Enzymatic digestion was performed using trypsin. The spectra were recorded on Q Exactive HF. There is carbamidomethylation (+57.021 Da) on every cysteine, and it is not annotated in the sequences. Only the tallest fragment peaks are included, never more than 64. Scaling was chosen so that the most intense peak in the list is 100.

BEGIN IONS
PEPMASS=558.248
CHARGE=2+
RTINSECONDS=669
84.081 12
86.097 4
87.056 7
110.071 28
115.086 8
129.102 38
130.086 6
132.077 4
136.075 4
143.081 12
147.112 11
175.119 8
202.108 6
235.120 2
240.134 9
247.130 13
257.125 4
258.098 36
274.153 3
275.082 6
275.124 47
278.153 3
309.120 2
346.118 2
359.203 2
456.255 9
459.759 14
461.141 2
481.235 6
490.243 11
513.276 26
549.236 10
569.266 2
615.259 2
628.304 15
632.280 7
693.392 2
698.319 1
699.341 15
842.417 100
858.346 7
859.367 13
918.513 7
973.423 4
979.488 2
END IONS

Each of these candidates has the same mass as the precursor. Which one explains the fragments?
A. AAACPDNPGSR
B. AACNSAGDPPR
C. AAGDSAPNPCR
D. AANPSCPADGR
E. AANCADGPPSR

AANCADGPPSR, labeled E.

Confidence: secure
Ions assigned: 175.12 is y1, 359.20 is y3, 456.26 is y4, 513.28 is y5, 628.30 is y6, 699.34 is y7, 859.37 is y8, 143.08 is b2, 257.13 is b3, 115.09 is a2, 549.24 is precursor-H2O^2, 346.12 is int(ANC), 461.14 is int(NCAD), 87.06 is immonium N